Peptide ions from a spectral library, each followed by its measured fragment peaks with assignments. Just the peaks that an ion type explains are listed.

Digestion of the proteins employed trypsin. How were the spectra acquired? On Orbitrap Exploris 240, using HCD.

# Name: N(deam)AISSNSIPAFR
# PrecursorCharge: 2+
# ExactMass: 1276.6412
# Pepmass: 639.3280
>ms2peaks
1) mz=120.081, intensity=27, annotation=immonium F
2) mz=159.077, intensity=16, annotation=a2
3) mz=173.129, intensity=6, annotation=int. IS-CO
4) mz=175.119, intensity=20, annotation=y1
5) mz=183.113, intensity=4, annotation=int. IS-H2O
6) mz=187.072, intensity=32, annotation=b2
7) mz=201.124, intensity=14, annotation=int. IS
8) mz=272.161, intensity=5, annotation=a3
9) mz=300.156, intensity=21, annotation=b3
10) mz=369.178, intensity=6, annotation=b4-H2O
11) mz=387.190, intensity=5, annotation=b4
12) mz=473.251, intensity=11, annotation=y4-NH3
13) mz=490.278, intensity=72, annotation=y4
14) mz=603.362, intensity=16, annotation=y5
15) mz=690.396, intensity=19, annotation=y6
16) mz=804.436, intensity=23, annotation=y7
17) mz=891.469, intensity=37, annotation=y8
18) mz=960.494, intensity=8, annotation=y9-H2O
19) mz=961.480, intensity=10, annotation=y9-NH3
20) mz=978.501, intensity=100, annotation=y9
21) mz=1091.585, intensity=5, annotation=y10
//
Assignment confidence: very high, 98%